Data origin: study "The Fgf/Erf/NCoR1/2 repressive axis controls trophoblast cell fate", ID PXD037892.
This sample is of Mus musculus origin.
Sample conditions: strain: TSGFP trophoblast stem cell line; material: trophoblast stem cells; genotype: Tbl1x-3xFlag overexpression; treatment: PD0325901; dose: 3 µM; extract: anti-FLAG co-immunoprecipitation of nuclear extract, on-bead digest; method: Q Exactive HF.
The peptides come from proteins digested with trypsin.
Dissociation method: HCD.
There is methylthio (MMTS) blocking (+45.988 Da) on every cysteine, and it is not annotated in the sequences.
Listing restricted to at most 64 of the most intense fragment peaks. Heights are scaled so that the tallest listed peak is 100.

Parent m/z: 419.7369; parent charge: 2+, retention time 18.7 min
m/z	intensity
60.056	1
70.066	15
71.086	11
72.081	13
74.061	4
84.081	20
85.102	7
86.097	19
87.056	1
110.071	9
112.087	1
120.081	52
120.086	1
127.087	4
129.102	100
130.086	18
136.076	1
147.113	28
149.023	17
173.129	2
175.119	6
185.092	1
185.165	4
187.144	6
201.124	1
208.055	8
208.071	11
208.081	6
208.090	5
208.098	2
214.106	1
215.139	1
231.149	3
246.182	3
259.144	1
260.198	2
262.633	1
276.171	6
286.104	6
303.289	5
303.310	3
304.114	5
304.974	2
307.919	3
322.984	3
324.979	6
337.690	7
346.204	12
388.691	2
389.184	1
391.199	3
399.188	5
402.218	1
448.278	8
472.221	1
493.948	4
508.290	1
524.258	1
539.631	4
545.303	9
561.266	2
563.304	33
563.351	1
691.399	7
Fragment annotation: 147.113 [y1+] | 260.198 [y2+] | 448.278 [y4+] | 563.304 [y5+] | 691.399 [y6+] | 346.204 [y6++] | 276.171 [b2+] | 391.199 [b3+] | 129.102 [y1-H2O+] | 130.086 [y1-NH3+] | 337.690 [y6-NH3++] | 259.144 [b2-NH3+] | 561.266 [b5-H2O+] | 286.104 [internal DST-H2O] | 304.114 [internal DST] | 74.061 [T immonium] | 84.081 [K-NH3 immonium] | 86.097 [L/I immonium] | 120.081 [F immonium]
Peptide matches:
1) FKDSTIK - 99%
PTMs: none | Precursor error: -0.4 ppm | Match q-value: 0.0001 | Taxon: Mus musculus